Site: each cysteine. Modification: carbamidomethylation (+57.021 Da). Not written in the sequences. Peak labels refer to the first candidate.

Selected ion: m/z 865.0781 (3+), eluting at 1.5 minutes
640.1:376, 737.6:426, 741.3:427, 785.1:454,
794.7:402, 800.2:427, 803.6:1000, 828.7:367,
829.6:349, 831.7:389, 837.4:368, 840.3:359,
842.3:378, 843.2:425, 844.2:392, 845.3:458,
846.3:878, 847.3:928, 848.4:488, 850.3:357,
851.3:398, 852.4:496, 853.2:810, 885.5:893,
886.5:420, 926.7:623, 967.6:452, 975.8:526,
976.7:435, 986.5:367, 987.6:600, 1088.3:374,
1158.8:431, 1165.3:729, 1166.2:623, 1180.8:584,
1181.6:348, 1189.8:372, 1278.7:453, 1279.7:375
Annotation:
mz,ion
885.5,y7
987.6,b9
741.3,b7
886.5,y7 isotope
986.5,y8
Best hit: TLNAEIVFVMSQ(+0.98)GTDTPEQLNER (confidence 0.40) / TLNAEIVFVMSQGTDTPEQLNER selected as M+1 (confidence 0.20)
Neutral mass: 2592.212 Da

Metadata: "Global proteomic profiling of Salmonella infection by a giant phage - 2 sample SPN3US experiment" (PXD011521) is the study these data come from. The proteins had been digested by trypsin. Instrument used: LTQ Orbitrap Velos. Fragments were measured at unit resolution, so match them within 0.5 m/z.